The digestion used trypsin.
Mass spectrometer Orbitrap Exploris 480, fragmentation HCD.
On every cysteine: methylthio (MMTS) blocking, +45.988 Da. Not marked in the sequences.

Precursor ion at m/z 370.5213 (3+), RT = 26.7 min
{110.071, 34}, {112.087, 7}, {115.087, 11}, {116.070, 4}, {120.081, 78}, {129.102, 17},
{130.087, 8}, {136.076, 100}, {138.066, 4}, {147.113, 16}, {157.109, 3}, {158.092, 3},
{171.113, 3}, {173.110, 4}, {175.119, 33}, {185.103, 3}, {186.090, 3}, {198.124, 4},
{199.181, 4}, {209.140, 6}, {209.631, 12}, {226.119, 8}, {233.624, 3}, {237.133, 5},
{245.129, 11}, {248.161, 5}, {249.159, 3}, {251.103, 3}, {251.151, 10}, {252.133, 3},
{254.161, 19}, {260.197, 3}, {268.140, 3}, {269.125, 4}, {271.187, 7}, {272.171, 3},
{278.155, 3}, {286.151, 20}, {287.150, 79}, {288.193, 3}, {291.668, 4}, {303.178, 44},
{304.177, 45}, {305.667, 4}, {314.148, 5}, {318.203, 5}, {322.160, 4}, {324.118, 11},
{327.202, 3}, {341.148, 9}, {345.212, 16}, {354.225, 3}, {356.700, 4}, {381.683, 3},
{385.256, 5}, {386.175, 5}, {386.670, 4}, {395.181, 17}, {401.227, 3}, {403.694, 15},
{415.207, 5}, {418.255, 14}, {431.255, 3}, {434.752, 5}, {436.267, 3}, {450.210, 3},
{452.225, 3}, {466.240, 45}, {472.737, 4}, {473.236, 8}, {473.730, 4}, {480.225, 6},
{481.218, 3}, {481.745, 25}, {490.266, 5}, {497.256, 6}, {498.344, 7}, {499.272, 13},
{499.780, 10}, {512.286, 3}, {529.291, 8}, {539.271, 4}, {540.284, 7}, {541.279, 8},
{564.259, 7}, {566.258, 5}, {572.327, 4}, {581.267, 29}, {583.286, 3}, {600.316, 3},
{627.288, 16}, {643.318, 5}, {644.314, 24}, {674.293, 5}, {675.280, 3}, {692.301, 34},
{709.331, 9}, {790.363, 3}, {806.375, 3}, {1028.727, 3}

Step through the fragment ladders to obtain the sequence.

The 3+ precursor ion, m/z 370.5213, has neutral mass 1108.542 Da.

y series (read from the C-terminus; start 19.018, water plus a proton):
y1 175.119: +156.101 = R
y2 303.178: +128.059 = Q
y3 466.240: +163.062 = Y
y4 581.267: +115.027 = D
y5 709.331: +128.064 = Q
y6 806.375: +97.044 = P
How far from the last y ion to MH+? 303.17 = maybe F + R; order not shown

b series, N-terminal residue first, counted from a proton (1.007):
b2 304.177: +303.170 = maybe F + R; order not shown
b3 401.227: +97.050 = P
b4 529.291: +128.064 = Q
b5 644.314: +115.023 = D
What is left from the last b ion to MH+ less water: 447.22 = residues left unassigned

What the steps support is {303.170}PQDYQR; they leave the rest open.

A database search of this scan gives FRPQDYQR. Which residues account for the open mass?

303.170 = FR (calculated 303.170)
Calculated mass 1108.541 Da; observed 1108.542 Da.

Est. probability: 99%
Ion assignments:
immonium R-NH3 112.087
immonium F 120.081
immonium Y 136.076
y1-H2O 157.109
y1-NH3 158.092
y1 175.119
internal PQ-CO 198.124
internal PQ 226.119
y3++ 233.624
internal RP 254.161
y2-NH3 286.151
b2-NH3 287.150
y2 303.178
b2 304.177
b5-NH3++ 314.148
internal PQD 341.148
b3 401.227
y6++ 403.694
y3 466.240
y7-H2O++ 472.737
y7-NH3++ 473.236
y7++ 481.745
b4 529.291
y4 581.267
b5-NH3 627.288
b5 644.314
y5-NH3 692.301
y5 709.331
b6-NH3 790.363
y6 806.375